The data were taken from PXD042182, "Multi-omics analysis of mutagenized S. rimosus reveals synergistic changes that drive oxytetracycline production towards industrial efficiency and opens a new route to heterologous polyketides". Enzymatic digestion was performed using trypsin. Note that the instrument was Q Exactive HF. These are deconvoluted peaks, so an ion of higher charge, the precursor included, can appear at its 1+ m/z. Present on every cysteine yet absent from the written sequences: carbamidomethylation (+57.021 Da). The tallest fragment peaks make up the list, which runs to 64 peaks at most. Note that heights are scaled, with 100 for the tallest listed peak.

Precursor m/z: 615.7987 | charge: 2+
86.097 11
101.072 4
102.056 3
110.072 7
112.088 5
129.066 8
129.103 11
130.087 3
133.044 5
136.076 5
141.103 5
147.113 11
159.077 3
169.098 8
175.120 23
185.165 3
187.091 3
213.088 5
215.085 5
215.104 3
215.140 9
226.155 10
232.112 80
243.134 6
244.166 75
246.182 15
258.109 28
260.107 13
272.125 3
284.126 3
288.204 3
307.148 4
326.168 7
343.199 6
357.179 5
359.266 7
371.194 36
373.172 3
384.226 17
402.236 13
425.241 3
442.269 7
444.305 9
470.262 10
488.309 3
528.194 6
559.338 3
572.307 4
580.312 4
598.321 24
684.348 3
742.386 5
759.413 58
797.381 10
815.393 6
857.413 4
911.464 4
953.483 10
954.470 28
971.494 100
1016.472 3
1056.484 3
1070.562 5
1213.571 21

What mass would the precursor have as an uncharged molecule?
A neutral mass of 1229.583 Da follows from (m/z − 1.00728) × 2.

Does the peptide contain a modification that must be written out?
No, there is none to report.

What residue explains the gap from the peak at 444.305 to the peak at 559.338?
The interval measures 115.033 and matches aspartate (D), residue mass 115.027.

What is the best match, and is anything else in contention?
CVPDAEDLRR [probable]

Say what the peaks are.
imm. L/I 86.097, imm. E 102.056, imm. R-NH3 112.088, a1+ 133.044, y1+ 175.120, PD internal 213.088, a2+ 232.112, b2+ 260.107, PDA internal 284.126, y3+ 444.305, PDAED internal 528.194, y4+ 559.338, y6-NH3+ 742.386, y6+ 759.413, y7-NH3+ 857.413, y8-H2O+ 953.483, y8-NH3+ 954.470, y8+ 971.494, b9+ 1056.484, y9+ 1070.562

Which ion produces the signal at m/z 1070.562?
The ion at m/z 1070.562 is y9+, corresponding to the last 9 residues (VPDAEDLRR), charge 1+.

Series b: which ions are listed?
b2 and b9.